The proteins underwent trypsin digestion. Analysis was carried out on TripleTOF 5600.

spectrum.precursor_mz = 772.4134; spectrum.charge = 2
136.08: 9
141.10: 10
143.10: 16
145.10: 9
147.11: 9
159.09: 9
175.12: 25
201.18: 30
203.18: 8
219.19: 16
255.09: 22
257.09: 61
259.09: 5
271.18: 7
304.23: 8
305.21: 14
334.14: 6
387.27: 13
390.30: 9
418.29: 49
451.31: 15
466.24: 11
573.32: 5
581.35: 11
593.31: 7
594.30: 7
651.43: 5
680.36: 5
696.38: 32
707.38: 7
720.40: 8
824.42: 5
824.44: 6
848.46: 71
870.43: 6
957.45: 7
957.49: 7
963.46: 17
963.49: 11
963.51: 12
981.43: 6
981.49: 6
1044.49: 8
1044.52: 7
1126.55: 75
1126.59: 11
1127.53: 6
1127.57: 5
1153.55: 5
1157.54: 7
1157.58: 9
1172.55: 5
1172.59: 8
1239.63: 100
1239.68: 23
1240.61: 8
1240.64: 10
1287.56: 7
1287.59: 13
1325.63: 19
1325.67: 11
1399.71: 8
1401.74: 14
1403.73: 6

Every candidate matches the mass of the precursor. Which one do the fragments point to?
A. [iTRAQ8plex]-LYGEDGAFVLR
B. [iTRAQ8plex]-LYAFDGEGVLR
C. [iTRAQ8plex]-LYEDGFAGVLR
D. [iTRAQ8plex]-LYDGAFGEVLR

(D)
How many b and y ions does each candidate match? 7 for A, 7 for B, 7 for C and 11 for D.

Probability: 0.99
Fragment annotation: 136.08 = Y immonium, 175.12 = y1, 271.18 = y2-NH3, 305.21 = whole tag, 334.14 = internal-FGE, 387.27 = y3, 390.30 = a1, 418.29 = b1, 581.35 = b2, 696.38 = b3, 720.40 = y6, 824.44 = b5, 848.46 = y8, 963.49 = y9, 1126.55 = y10, 1157.58 = b8